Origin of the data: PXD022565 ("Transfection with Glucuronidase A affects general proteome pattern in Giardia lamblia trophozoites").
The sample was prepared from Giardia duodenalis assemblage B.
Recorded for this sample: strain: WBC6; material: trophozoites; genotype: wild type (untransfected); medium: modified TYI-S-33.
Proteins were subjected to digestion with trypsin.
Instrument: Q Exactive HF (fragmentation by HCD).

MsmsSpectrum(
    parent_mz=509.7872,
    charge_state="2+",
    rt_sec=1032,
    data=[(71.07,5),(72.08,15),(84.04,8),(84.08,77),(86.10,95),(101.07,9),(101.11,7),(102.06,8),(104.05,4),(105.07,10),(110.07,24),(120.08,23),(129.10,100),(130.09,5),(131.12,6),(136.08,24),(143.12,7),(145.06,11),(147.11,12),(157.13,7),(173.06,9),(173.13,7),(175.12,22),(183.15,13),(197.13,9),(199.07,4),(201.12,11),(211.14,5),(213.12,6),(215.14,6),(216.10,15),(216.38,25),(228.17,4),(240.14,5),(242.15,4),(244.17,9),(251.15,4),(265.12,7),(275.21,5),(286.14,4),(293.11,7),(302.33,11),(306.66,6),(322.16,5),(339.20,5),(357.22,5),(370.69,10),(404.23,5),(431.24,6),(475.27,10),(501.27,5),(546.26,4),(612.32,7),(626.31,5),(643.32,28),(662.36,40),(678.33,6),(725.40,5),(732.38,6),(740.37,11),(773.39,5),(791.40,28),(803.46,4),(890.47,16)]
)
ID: KVEPYLNR
Match confidence: near certain
Competing matches: none close
Elemental formula: C46H75N13O13
Share of listed intensity explained: 43%
Bond coverage: 4 of 7
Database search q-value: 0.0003
From protein: Kinase/ NEK / Serine/threonine protein kinase (QR46_0386, A0A132NZM4)
Location: 667-674
Order taken from the database: P4-N7
Labelled peaks:
mz,ion
175.12,y1
662.36,y5
791.40,y6
890.47,y7
228.17,b2
357.22,b3
773.39,y6-18
211.14,b2-17
339.20,b3-18
101.11,a1
501.27,precursor-17(2+)
72.08,imm. V
84.04,imm. E-18
84.08,imm. K-17
86.10,imm. L/I
102.06,imm. E
136.08,imm. Y